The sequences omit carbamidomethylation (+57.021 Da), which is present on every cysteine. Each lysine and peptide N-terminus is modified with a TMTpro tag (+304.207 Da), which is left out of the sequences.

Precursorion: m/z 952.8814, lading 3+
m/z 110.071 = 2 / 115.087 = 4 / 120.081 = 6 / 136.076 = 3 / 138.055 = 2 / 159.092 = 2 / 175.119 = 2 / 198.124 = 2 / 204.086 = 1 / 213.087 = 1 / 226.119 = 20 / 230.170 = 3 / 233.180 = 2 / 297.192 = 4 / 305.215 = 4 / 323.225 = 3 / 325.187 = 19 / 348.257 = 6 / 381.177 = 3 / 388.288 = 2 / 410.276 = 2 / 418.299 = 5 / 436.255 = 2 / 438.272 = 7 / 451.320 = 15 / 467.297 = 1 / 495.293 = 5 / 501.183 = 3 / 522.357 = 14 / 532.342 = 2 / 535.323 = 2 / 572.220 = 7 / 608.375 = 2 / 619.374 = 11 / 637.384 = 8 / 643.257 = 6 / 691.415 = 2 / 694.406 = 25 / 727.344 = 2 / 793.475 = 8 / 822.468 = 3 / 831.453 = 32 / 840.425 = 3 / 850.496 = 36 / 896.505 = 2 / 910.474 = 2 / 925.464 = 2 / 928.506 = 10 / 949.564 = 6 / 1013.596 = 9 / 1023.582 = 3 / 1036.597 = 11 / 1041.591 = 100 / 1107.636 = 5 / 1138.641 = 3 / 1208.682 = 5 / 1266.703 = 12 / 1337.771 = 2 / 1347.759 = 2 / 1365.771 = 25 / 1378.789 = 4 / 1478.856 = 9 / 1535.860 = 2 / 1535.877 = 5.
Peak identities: y1 = 451.320, y2 = 522.357, y3 = 637.384, y4 = 694.406, y5 = 793.475, y6 = 850.496, y7 = 949.564, y8 = 1036.597, y9 = 1107.636, y10 = 1208.682, y12 = 1378.789, y18^2 = 1013.596, b1 = 418.299, b3 = 532.342, b4 = 619.374, b6 = 831.453, b7 = 928.506, b8 = 1041.591, b9 = 1138.641, b10 = 1266.703, b11 = 1365.771, b12 = 1478.856, b13 = 1535.877, b8-18 = 1023.582, b11-18 = 1347.759, a11 = 1337.771, internal PQ-28 = 198.124, internal PD = 213.087, internal PQ = 226.119, internal PQV = 325.187, internal PLPQ = 436.255, internal LPQV = 438.272, internal PQVIG = 495.293, internal PLPQV = 535.323, internal PQVIGL = 608.375, tag ion = 305.215
Leading candidate: LGGSPDPLPQVIGLTASVGVGDAK, probability 0.99
Mods: only the fixed ones
Precursor error: -1.0 ppm
Bonds covered: 21 of 23
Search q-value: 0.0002
Observed mass: 2855.622 Da
Residues the ladder does not order: P5-D6

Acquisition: This one is from Rattus norvegicus. The sample: material: hippocampus; time: aged (70 weeks old at start); tmt mix: ethanol gavage and water gavage rats; fraction: 11. The digesting enzyme was trypsin. Data acquired on Q Exactive HF.